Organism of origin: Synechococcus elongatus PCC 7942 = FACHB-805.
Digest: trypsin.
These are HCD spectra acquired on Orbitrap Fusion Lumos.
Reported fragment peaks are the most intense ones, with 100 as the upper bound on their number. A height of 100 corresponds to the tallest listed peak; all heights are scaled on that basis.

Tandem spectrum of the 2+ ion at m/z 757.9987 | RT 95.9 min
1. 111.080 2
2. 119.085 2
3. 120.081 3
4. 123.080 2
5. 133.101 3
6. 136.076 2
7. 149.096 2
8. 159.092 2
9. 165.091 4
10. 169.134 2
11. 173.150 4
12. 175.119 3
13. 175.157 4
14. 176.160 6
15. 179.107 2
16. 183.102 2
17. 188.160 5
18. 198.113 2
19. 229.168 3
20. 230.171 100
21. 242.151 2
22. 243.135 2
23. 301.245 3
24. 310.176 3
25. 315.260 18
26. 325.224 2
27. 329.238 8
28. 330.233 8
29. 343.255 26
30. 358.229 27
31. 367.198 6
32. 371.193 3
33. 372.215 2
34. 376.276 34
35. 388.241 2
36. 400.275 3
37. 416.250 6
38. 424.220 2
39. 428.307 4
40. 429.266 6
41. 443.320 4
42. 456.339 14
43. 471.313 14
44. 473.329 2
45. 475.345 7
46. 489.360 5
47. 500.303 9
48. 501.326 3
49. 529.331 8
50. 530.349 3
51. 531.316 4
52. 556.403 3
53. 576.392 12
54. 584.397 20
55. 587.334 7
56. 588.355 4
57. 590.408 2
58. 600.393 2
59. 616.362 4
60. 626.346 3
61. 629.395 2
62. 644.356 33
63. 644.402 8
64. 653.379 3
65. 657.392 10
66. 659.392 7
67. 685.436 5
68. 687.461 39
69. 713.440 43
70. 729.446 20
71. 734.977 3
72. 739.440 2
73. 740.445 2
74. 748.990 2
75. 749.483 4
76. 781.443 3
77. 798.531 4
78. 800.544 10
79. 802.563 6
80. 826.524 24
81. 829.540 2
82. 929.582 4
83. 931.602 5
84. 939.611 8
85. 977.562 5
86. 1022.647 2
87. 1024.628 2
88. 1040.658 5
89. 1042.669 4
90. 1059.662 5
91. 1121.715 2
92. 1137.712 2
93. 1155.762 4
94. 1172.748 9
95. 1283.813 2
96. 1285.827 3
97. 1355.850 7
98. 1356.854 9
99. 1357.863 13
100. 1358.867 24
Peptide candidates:
#1 (tmt)-ILQELLTVK(tmt)	0.99
PTMs: a TMT 6/10/11-plex tag on the N-terminus and a TMT 6/10/11-plex tag on K9
Molecular formula: C65[13C]8H129N13[15N]2O18
Error: -1.4 ppm
Share of listed intensity explained: 45%
Bond coverage: 8 of 8
Order not fixed by the main ion series: none
Peak assignments: 230.171 is tag ion | 315.260 is a1 | 343.255 is b1 | 371.193 is internal-LQE | 376.276 is y1 | 456.339 is b2 | 475.345 is y2 | 556.403 is a3 | 576.392 is y3 | 584.397 is b3 | 685.436 is a4 | 713.440 is b4 | 748.990 is precursor-H2O(2+) | 749.483 is precursor-NH3(2+) | 798.531 is a5 | 802.563 is y5 | 826.524 is b5 | 931.602 is y6 | 939.611 is b6 | 1022.647 is b7-H2O | 1040.658 is b7 | 1059.662 is y7 | 1121.715 is b8-H2O | 1172.748 is y8